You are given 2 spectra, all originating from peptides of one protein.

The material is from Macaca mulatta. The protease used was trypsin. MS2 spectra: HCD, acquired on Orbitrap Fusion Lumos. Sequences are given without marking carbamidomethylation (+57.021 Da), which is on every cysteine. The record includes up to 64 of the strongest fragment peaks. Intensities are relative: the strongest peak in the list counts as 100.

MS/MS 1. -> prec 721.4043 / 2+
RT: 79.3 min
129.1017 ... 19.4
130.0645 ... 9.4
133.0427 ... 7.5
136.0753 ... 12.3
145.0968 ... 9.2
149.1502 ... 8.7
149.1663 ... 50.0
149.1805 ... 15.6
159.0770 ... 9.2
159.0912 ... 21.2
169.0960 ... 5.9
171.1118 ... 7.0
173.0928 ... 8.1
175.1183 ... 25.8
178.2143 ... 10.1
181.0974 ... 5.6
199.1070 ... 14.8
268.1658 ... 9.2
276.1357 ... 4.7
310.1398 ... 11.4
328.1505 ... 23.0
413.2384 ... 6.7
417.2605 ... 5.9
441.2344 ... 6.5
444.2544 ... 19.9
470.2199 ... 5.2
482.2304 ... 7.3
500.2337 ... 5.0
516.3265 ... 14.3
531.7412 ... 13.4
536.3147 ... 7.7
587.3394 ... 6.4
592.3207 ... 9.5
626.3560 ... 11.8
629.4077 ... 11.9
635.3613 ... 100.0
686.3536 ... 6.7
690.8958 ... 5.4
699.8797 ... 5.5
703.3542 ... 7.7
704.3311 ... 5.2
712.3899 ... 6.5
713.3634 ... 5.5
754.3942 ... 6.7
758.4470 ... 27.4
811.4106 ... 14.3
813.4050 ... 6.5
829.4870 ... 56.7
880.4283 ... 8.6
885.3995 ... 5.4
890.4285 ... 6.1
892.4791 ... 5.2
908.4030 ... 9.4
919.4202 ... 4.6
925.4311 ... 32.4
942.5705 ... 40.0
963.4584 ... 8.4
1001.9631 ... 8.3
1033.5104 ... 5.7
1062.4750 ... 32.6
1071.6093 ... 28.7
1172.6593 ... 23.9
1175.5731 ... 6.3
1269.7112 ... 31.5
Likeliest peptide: ATPTELAELVNKR (very strong)
Labelled peaks: 175.1183 (y(1)), 417.2605 (y(3)), 516.3265 (y(4)), 629.4077 (y(5)), 758.4470 (y(6)), 829.4870 (y(7)), 942.5705 (y(8)), 1071.6093 (y(9)), 536.3147 (y(9)(2+)), 1172.6593 (y(10)), 1269.7112 (y(11)), 635.3613 (y(11)(2+)), 173.0928 (b(2)), 500.2337 (b(5)), 813.4050 (b(8)), 626.3560 (y(11)-18(2+)), 482.2304 (b(5)-18), 145.0968 (a(2)), 712.3899 (prec-18(2+)), 171.1118 (TP-28 internal), 181.0974 (TP-18 internal), 199.1070 (TP internal), 310.1398 (PTE-18 internal), 328.1505 (PTE internal), 413.2384 (AELV internal), 441.2344 (PTEL internal)

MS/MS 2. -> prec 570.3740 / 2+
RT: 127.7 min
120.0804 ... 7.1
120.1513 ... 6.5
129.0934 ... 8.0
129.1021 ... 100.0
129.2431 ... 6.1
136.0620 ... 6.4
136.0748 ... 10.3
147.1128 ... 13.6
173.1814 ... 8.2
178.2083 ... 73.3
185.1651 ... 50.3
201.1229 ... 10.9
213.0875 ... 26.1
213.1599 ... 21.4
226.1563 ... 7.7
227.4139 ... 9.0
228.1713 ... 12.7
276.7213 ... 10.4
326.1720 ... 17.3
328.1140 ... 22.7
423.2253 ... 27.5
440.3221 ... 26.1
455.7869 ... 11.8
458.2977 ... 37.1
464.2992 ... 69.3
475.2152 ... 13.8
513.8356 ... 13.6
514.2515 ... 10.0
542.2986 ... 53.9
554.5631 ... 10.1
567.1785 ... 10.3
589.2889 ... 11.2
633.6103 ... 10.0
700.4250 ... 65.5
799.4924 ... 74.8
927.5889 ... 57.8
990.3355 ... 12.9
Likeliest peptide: LVKVLEPTLK (very strong)
Labelled peaks: 147.1128 (y(1)), 458.2977 (y(4)), 700.4250 (y(6)), 799.4924 (y(7)), 927.5889 (y(8)), 464.2992 (y(8)(2+)), 513.8356 (y(9)(2+)), 213.1599 (b(2)), 440.3221 (b(4)), 129.1021 (y(1)-18), 455.7869 (y(8)-17(2+)), 185.1651 (a(2)), 228.1713 (VK internal)

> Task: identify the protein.
Vitamin D-binding protein (GC, F6WR51).

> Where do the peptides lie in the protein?
LVKVLEPTLK (377-386), ATPTELAELVNKR (449-461).

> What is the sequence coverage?
23 of 509 residues covered (5%).